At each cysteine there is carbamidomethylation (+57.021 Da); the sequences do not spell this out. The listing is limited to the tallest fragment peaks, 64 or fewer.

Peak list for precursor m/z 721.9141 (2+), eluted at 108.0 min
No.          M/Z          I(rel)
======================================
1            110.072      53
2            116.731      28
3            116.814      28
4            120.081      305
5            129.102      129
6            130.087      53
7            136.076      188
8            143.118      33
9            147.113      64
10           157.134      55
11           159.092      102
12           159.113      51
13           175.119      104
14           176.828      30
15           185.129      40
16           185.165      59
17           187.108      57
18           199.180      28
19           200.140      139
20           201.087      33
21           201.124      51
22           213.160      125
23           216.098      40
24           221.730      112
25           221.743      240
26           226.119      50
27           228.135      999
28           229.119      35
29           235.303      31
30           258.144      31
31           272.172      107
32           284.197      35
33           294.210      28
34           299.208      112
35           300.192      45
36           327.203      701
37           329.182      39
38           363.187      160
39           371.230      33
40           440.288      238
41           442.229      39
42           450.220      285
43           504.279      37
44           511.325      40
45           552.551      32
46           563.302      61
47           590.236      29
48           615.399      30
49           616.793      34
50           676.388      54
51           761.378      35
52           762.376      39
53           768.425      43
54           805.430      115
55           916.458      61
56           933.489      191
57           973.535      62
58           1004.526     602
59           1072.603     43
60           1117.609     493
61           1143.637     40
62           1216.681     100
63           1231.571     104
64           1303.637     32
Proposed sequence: (ac)-ALVIAQELLSSEK - fairly high, 90%
PTMs: acetylation on the N-terminus
Molecular formula: C64H111N15O22
Theoretical neutral mass: 1441.8028 Da
Backbone bonds with an ion: 10 of 12
Protein: FYVE, RhoGEF and PH domain-containing protein 5 (FGD5, Q6ZNL6)
Protein positions: 893-905
Observed mass: 1441.814 Da
Peak labels:
y1-H2O: 129.10
y1-NH3: 130.09
y1: 147.11
y2-H2O: 258.14
int VIA: 284.20
y3: 363.19
int IAQE: 442.23
y4: 450.22
y5: 563.30
y6: 676.39
y7: 805.43
y8-NH3: 916.46
y8: 933.49
y9: 1004.53
y10: 1117.61
y11: 1216.68

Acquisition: The analysed material came from Homo sapiens. Sample conditions: material: kidney tissue; method: LC-MS/MS, Q Exactive HF. The proteins were cleaved with trypsin. The method of fragmentation was HCD.